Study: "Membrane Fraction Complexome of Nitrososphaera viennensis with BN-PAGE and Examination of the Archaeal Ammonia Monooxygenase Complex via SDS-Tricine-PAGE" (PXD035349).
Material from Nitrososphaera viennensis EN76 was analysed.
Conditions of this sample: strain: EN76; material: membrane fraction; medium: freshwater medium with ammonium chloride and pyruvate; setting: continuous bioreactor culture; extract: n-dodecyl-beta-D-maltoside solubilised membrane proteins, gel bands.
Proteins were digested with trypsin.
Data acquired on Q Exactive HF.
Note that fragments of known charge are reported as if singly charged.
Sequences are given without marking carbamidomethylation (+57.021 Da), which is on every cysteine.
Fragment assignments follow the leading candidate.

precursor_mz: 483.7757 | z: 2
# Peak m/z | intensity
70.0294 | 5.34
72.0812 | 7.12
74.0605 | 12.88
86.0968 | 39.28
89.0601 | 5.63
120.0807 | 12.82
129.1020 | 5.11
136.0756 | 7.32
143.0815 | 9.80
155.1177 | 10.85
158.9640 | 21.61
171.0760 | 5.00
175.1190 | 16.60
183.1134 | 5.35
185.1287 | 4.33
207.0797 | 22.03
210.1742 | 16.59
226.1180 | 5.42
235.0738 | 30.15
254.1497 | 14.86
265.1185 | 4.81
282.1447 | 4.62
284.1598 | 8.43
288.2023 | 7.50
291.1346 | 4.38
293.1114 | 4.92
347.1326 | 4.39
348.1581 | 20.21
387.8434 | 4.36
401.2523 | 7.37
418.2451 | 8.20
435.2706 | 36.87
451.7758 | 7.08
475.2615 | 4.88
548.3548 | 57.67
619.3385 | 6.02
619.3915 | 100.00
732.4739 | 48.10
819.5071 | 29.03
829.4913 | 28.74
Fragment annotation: [(175.1190, "y1+ +R"), (288.2023, "y2+ +L"), (435.2706, "y3+ +F"), (548.3548, "y4+ +L"), (619.3915, "y5+ +A"), (732.4739, "y6+ +L"), (819.5071, "y7+ +S"), (235.0738, "b2+ +M(+15.99)S"), (348.1581, "b3+ +L"), (418.2451, "y3-NH3+"), (401.2523, "y7-H2O++"), (171.0760, "b2-CH4SO+"), (284.1598, "b3-CH4SO+"), (207.0797, "a2+"), (451.7758, "prec-CH4SO++"), (475.2615, "prec-NH3++"), (185.1287, "internal LA"), (86.0968, "L/I immonium"), (120.0807, "F immonium")]
ID: M(+15.99)SLALFLR - 0.99
Chemical formula: C44H75N11O11S | Mass error: +0.0 ppm | Explained intensity: 71% | Bond coverage: 7 of 7 | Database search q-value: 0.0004 | Precursor neutral mass: 965.537 Da | Residues the ladder does not order: none